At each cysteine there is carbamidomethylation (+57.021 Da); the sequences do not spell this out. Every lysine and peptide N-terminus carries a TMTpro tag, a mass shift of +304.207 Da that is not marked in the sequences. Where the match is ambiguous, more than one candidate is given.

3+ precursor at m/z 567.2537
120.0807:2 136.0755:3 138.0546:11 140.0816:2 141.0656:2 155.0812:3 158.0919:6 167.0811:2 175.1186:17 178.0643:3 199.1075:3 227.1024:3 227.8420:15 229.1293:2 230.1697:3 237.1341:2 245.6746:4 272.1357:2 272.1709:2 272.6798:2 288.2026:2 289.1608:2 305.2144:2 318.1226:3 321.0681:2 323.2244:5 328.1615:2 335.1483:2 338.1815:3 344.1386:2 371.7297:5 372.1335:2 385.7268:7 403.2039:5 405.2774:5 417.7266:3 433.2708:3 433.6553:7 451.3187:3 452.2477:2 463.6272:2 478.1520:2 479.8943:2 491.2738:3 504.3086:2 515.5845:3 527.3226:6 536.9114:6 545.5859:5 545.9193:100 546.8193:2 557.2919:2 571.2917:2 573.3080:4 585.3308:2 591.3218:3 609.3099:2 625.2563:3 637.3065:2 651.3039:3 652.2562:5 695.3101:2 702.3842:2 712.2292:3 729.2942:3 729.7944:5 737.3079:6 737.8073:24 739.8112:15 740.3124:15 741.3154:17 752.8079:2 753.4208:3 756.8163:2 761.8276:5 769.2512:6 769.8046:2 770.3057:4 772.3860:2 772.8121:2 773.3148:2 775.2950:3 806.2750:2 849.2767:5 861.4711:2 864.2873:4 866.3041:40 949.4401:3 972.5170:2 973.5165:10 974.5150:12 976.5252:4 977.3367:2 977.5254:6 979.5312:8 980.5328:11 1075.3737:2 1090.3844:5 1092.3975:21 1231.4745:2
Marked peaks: 175.1186 y1; 335.1483 y2; 712.2292 y5; 769.2512 y6; 866.3041 y7; 433.6553 y7^2+; 1092.3975 y9; 452.2477 b1; 417.7266 b4^2+; 158.0919 y1-NH3; 318.1226 y2-NH3; 478.1520 y3-NH3; 849.2767 y7-NH3; 977.3367 y8-H2O; 1075.3737 y9-NH3; 1231.4745 y10-NH3; 591.3218 b2-NH3; 545.9193 parent-CH4SO^3+; 372.1335 int PGGC; 305.2144 intact tag
First choice: M(ox)RPEPGGCCCR, near certain, 99%
Modified residues: oxidation on M1; Molecular formula: C59[13C]7H111N21[15N]2O21S4; Share of listed intensity explained: 40%; Bond coverage: 7 of 10; Protein match: Serine palmitoyltransferase 2 (SPTLC2, O15270); Taxon: Homo sapiens; Precursor neutral mass: 1698.739 Da; Residues whose order the peaks leave open: P3-E4, G7-C9

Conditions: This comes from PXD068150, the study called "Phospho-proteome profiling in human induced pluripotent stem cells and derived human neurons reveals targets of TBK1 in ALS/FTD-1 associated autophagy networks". Species sampled: Homo sapiens. The study identifies TBK1 phosphorylation targets linked to ALS/FTD by comparing isogenic induced pluripotent stem cell lines with different TBK1 genotypes, both as proliferating stem cells and as induced excitatory neurons. Samples were multiplexed with TMTpro 18-plex labels and analysed by phosphoproteomics normalised to protein abundance. Experimental condition: method: TMTpro 18-plex, Orbitrap HCD MS2. The sample was digested using trypsin. Acquired with HCD fragmentation.